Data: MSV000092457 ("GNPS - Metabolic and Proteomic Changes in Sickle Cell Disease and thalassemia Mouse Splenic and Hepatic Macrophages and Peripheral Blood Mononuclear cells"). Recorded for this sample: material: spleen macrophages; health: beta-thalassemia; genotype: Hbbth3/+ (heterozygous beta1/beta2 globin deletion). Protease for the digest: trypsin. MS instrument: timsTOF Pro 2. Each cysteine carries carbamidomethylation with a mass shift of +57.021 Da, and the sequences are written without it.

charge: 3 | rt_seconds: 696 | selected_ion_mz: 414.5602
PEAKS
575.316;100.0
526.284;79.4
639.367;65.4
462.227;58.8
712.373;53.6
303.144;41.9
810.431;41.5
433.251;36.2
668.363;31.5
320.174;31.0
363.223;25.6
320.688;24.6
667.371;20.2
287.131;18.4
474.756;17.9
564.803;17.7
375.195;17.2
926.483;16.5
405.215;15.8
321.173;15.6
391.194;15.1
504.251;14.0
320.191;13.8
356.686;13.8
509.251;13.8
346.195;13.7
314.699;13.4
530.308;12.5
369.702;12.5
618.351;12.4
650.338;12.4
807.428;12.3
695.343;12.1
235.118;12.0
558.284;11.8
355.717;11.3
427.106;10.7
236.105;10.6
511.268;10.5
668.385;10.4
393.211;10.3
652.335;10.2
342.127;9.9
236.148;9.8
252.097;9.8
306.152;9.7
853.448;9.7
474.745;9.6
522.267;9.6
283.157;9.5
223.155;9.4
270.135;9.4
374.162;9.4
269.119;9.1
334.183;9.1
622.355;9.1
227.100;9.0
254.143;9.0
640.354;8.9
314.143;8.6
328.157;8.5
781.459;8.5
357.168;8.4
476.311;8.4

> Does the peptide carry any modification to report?
None to report.

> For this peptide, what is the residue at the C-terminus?
Residue: arginine (R).

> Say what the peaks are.
- 287.131: y2-NH3
- 334.183: b5++
- 356.686: y6++
- 374.162: y3-NH3
- 391.194: y3
- 405.215: y7++
- 433.251: b3
- 462.227: y4
- 474.756: y8-NH3++
- 530.308: b4
- 558.284: y5-NH3
- 564.803: y9++
- 575.316: y5
- 639.367: a5
- 650.338: b5-NH3
- 667.371: b5
- 695.343: y6-NH3
- 712.373: y6

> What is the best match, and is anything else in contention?
LYRPHLASER
How sure: 0.99
Also possible: none in contention

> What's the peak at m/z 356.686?
The m/z 356.686 peak is y6++, meaning the last 6 residues (HLASER), charge 2+.

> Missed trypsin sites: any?
No missed sites.

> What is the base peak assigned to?
The ion observed at m/z 575.316 is y5. It represents the last 5 residues (LASER), charge 1+.